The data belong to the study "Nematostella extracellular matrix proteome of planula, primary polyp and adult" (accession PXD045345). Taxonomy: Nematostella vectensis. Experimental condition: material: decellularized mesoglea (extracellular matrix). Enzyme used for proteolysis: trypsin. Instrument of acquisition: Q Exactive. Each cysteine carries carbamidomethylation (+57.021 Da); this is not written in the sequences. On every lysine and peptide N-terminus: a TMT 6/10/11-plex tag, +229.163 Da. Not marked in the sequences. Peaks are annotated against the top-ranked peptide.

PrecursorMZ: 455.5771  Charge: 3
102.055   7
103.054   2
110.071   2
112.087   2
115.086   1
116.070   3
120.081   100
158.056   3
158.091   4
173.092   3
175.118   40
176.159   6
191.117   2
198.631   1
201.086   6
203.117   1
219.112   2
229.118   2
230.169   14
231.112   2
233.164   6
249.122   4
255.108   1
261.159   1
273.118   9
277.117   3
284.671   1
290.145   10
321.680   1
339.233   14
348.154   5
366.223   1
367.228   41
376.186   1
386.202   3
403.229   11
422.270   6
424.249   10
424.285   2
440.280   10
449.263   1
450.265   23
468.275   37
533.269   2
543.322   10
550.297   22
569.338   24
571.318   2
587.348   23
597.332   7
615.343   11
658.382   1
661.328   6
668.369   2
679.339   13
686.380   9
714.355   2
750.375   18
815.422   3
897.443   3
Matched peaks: 175.118: y1, 290.145: y2, 403.229: y3, 550.297: y4, 679.339: y5, 750.375: y6, 897.443: y7, 367.228: b1, 468.275: b2, 615.343: b3, 686.380: b4, 815.422: b5, 158.091: y1-NH3, 273.118: y2-NH3, 386.202: y3-NH3, 533.269: y4-NH3, 661.328: y5-H2O, 450.265: b2-H2O, 597.332: b3-H2O, 668.369: b4-H2O, 339.233: a1, 440.280: a2, 587.348: a3, 658.382: a4, 173.092: internal-AE-CO, 191.117: internal-FA-CO, 201.086: internal-AE, 219.112: internal-FA, 229.118: internal-ID, 231.112: internal-TF-H2O, 233.164: internal-FI-CO, 249.122: internal-TF, 261.159: internal-FI, 277.117: internal-EF, 348.154: internal-FAE, 376.186: internal-FID, 102.055: E immonium, 110.071: H immonium, 112.087: R-NH3 immonium, 120.081: F immonium, 230.169: tag ion
Peptide matches:
1) HTFAEFIDR [0.99]
Mods: only the fixed ones; Elemental formula: C60[13C]4H94N15[15N]O17; Bond coverage: 8 of 8; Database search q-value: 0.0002; Species: Nematostella vectensis; Measured neutral mass: 1363.709 Da; Residues whose order the peaks leave open: none